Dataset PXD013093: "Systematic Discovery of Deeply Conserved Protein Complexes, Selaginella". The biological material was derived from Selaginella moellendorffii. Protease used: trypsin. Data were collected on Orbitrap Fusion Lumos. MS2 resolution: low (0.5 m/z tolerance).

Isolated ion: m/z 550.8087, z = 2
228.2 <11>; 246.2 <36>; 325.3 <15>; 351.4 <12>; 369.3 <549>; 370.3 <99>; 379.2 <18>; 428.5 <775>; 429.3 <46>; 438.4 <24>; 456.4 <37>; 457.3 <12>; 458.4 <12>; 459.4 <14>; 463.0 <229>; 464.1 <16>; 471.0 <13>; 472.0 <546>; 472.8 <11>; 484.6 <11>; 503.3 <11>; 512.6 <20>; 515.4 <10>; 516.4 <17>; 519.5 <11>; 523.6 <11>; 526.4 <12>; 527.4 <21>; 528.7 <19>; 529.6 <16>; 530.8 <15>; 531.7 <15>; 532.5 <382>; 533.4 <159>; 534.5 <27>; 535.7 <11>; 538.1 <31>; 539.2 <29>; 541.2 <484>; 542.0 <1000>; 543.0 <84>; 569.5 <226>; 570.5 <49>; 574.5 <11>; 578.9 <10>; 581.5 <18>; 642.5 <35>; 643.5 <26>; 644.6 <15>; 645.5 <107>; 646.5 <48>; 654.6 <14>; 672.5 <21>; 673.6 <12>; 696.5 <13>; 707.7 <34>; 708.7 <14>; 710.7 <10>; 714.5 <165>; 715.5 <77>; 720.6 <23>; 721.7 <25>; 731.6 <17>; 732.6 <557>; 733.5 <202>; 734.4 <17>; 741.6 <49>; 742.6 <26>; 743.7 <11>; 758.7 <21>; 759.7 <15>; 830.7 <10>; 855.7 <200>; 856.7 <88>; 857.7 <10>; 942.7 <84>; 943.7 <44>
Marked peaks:
y3	369.3
y4	532.5
y5	645.5
y6	758.7
y7	855.7
y7++	428.5
y8	942.7
y8++	472.0
b3	246.2
b5	456.4
b6	569.5
b7	732.6
y6-NH3	741.6
y8-H2O++	463.0
b5-H2O	438.4
b7-H2O	714.5
precursor-H2O++	542.0
y3 isotope	370.3
b5 isotope	457.3
y4 isotope	533.4
b6 isotope	570.5
y5 isotope	646.5
b7 isotope	733.5
y6-NH3 isotope	742.6
y7 isotope	856.7
y8 isotope	943.7
Sequences that fit:
#1 SASPLLYPPR | 0.99
Mods: none
Chemical formula: C51H81N13O14
Monoisotopic mass: 1099.6026 Da
Precursor mass error: +0.2 ppm
Order taken from the database: S1-A2, P8-R10